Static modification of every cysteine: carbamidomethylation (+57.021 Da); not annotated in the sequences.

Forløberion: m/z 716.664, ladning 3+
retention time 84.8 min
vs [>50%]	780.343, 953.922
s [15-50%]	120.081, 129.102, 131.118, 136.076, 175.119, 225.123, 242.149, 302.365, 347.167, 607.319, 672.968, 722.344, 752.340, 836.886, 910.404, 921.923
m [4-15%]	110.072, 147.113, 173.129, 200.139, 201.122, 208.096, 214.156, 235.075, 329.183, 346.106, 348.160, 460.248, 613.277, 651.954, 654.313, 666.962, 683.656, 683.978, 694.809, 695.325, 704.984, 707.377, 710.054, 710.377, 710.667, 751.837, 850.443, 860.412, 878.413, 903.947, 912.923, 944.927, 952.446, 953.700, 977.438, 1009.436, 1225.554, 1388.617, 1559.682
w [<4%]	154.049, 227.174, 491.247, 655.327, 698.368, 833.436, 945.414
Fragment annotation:
- 175.119: y1
- 347.167: y3
- 460.248: y4
- 607.319: y5
- 722.344: y6
- 850.443: y7
- 491.247: y8(2+)
- 1225.554: y10
- 613.277: y10(2+)
- 1388.617: y11
- 694.809: y11(2+)
- 751.837: y12(2+)
- 1559.682: y13
- 780.343: y13(2+)
- 836.886: y14(2+)
- 910.404: y15(2+)
- 953.922: y16(2+)
- 242.149: b2
- 329.183: b3
- 921.923: y16-CH4SO(2+)
- 945.414: y16-NH3(2+)
- 1009.436: y17-NH3(2+)
- 225.123: b2-NH3
- 214.156: a2
- 710.667: prec-H2O(3+)
- 235.075: internal SM(ox)
- 348.160: internal SM(ox)L
- 120.081: F immonium
- 136.076: Y immonium
- 752.340: y12(2+) iso1
Putative peptide: IQSM(ox)LGNYDEMKDFIGDR (0.99)
Calculated mass: 2146.9663 Da
Matched intensity: 68%
Backbone bonds with an ion: 14 of 17
Source protein: AF4/FMR2 family member 4 (AFF4, Q9UHB7)
Residues: 52-69
Species: Homo sapiens
Precursor neutral mass: 2146.970 Da

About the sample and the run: Sample species: Homo sapiens. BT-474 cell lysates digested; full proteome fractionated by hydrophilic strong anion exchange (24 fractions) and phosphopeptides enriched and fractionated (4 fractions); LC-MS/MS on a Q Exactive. The sample: material: cultured breast cancer cells. Proteolysis: trypsin. Spectra were acquired by HCD fragmentation.